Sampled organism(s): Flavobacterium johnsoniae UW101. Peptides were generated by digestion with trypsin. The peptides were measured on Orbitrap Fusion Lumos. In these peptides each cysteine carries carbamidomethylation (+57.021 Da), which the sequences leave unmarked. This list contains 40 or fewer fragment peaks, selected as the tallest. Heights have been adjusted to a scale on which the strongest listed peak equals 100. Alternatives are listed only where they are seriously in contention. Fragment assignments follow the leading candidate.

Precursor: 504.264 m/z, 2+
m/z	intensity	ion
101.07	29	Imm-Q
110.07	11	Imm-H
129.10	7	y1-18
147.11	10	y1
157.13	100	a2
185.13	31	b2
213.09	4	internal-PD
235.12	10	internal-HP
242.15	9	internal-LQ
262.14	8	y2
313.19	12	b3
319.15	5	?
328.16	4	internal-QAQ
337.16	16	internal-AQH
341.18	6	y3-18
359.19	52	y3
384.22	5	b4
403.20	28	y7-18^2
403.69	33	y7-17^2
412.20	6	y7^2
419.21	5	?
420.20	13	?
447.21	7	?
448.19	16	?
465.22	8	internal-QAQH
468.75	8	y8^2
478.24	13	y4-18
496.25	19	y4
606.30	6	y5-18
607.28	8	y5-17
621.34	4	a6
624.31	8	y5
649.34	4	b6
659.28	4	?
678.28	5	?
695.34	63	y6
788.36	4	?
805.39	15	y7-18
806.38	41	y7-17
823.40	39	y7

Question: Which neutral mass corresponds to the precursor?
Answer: 1006.513 Da, obtained as 2 × (m/z − 1.00728).

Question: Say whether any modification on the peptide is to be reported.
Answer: The answer is no.

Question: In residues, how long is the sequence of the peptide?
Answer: Peptide length = 9 residues.

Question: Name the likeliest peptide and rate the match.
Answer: ALQAQHPDK
How sure: 0.99

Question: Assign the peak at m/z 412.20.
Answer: The peak at m/z 412.20 is the ion y7^2, which here means the last 7 residues (QAQHPDK), charge 2+.

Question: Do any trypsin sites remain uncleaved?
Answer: None.

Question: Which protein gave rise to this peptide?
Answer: Aconitase (Fjoh_1951, A5FII7), residues 219 to 227.